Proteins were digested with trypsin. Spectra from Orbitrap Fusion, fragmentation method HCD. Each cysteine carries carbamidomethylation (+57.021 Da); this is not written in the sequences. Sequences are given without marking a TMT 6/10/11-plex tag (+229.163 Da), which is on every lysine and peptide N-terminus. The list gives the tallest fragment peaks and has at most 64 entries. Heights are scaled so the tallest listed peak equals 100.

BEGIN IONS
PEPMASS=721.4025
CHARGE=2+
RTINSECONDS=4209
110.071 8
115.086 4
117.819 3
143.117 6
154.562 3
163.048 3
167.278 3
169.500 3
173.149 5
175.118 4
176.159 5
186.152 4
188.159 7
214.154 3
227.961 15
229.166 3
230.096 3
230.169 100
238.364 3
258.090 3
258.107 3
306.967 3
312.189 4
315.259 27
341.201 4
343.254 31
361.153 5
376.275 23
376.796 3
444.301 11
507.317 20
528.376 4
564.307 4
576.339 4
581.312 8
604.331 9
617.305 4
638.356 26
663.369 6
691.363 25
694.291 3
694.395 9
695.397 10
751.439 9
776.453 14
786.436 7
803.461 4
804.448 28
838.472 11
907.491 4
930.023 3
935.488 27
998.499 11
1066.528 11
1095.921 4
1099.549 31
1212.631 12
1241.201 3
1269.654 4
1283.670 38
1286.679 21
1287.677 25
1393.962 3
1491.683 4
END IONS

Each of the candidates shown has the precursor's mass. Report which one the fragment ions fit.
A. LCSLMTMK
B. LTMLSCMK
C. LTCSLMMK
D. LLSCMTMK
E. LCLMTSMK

LTCSLMMK, listed as C.

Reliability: confident
Identified fragments:
230.169,intact tag
315.259,a1
343.254,b1
361.153,int CSL
376.275,y1
444.301,b2
507.317,y2
576.339,a3
604.331,b3
638.356,y3
663.369,a4
691.363,b4
751.439,y4
776.453,a5
786.436,b5-H2O
804.448,b5
838.472,y5
907.491,a6
935.488,b6
998.499,y6
1066.528,b7
1099.549,y7